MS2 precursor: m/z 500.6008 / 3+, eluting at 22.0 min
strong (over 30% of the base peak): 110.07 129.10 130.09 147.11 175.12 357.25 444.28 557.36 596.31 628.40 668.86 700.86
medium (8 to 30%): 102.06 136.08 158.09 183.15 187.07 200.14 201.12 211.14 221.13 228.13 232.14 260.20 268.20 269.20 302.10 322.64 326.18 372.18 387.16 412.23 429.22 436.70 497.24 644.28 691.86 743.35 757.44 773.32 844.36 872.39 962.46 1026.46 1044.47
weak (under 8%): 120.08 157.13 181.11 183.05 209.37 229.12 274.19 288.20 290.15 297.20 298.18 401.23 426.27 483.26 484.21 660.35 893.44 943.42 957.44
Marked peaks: 102.06 imm(E), 129.10 y1-H2O, 130.09 y1-NH3, 147.11 y1, 183.15 internal PL-CO, 201.12 internal IS, 211.14 internal PL, 260.20 y2, 290.15 b5-NH3^2+, 298.18 internal ISP, 357.25 y3, 372.18 b6^2+, 426.27 y4-H2O, 436.70 b7^2+, 444.28 y4, 497.24 internal PREN, 557.36 y5, 596.31 b5, 628.40 y6, 644.28 internal PRENM[Oxidation], 668.86 y12-CH4SO^2+, 691.86 y12-H2O^2+, 700.86 y12^2+, 743.35 b6, 757.44 y7, 773.32 internal PRENM[Oxidation]E, 872.39 b7, 943.42 b8
Hits:
1. VPRENM[Oxidation]EAISPLK (confidence 99%)
PTMs: oxidation on M6; Chemical formula: C64H110N18O21S; Precursor mass error: -0.5 ppm; Bonds covered: 9 of 12; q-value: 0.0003; Protein's organism: Homo sapiens; Residues whose order the peaks leave open: P2-N5

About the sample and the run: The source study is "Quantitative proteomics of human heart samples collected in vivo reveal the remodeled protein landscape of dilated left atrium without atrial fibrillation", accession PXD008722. In terms of species, the sample is from Homo sapiens. Recorded for this sample: material: right atrium biopsy; clinical group: mitral valve regurgitation; fraction: 12. For digestion, trypsin was used. Spectra from Q Exactive, fragmentation method HCD.